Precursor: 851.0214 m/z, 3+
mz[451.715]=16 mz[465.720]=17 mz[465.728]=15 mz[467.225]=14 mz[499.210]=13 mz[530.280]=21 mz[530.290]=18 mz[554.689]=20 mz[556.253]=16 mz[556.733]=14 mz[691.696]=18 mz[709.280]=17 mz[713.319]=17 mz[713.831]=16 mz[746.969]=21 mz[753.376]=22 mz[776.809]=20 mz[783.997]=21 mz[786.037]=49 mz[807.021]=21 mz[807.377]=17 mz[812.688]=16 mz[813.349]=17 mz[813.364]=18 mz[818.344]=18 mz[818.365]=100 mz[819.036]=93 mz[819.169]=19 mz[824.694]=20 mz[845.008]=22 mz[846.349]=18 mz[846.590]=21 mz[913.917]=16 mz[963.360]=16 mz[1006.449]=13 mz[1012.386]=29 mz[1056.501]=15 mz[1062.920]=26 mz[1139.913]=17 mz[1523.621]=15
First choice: none found

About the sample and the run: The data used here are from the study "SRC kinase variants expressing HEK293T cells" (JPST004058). Sample source (organism): Homo sapiens. HEK293T cells expressing GFP-fused SRC kinase domain variants were compared with GFP-only control cells. Phosphopeptides were enriched and analysed by phosphoproteomics to study the effects of the variants. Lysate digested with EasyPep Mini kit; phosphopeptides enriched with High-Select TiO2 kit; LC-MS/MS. Conditions of this sample: strain: HEK293T; material: cell lysate; extract: TiO2 phosphopeptide enrichment; genotype: GFP only (control). Enzyme used for proteolysis: trypsin.